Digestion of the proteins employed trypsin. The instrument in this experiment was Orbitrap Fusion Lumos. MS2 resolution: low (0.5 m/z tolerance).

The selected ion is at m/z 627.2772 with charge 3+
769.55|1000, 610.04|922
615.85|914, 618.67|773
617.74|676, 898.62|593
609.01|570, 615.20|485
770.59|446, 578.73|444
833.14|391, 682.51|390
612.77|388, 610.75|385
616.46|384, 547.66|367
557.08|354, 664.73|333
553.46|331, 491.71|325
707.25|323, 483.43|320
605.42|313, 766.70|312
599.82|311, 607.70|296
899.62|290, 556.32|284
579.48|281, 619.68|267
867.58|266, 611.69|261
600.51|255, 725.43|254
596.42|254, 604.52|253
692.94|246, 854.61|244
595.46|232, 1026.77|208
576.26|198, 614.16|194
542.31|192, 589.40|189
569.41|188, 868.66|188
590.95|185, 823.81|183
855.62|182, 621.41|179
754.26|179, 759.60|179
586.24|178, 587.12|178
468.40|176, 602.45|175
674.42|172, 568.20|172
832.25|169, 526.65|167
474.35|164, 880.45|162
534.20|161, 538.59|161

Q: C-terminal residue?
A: K, that is, lysine.

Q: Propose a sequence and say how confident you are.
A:
* SKDHQEEQESEGFMAK (confidence 99%)

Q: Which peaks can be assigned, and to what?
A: 769.55 [y7], 898.62 [y8], 770.59 [y7 13C], 578.73 [y10++ or b15+++], 833.14 [y14++], 682.51 [y6], 664.73 [b11++], 553.46 [y5], 707.25 [y12++], 766.70 [b13++], 599.82 [b10++], 899.62 [y8 13C], 867.58 [b15++], 725.43 [b6], 596.42 [b5], 692.94 [b12++], 854.61 [b7], 1026.77 [y9], 468.40 [b4], 832.25 [b14++]

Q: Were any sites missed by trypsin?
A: 1: after K2.